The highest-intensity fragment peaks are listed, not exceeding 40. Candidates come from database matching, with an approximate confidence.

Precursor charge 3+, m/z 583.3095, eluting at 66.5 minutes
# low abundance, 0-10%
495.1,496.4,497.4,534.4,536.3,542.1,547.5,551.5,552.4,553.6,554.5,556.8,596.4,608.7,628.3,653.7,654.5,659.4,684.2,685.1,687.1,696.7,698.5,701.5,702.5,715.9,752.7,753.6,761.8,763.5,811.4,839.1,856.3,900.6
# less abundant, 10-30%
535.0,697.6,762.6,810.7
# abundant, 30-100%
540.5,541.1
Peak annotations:
- y6, 701.5
- y12 2+, 697.6
- y14 2+ +PE, 810.7
- y14 3+, 541.1
- b7, 628.3
- y14-H2O 3+ or y14-NH3 3+, 535.0
- y6 13C, 702.5
Sequence: AGPESDAQYQFTGIK[+4.0251]K[+4.0251]
Confidence in the match: 0.99
Mods: a SILAC label on K15 and a SILAC label on K16
Calculated monoisotopic mass: 1746.9028 Da
Share of listed intensity explained: 44%
Bond coverage: 4 of 15
Protein match: ATP synthase F(0) complex subunit k, mitochondrial (ATP5MK, Q96IX5)
Position in protein: 2-17
Measured neutral mass: 1746.907 Da
Stretches of unproven order: A1-G2, P3-E4, S5-A7, Q8-Q10, F11-K16

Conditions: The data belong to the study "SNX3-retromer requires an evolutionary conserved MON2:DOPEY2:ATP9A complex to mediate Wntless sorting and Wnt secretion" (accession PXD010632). Sampled organism(s): Homo sapiens. Proteins were proteolysed with trypsin. Fragment spectra were generated by CID and measured on LTQ Orbitrap Velos. MS2 resolution: low (0.5 m/z tolerance).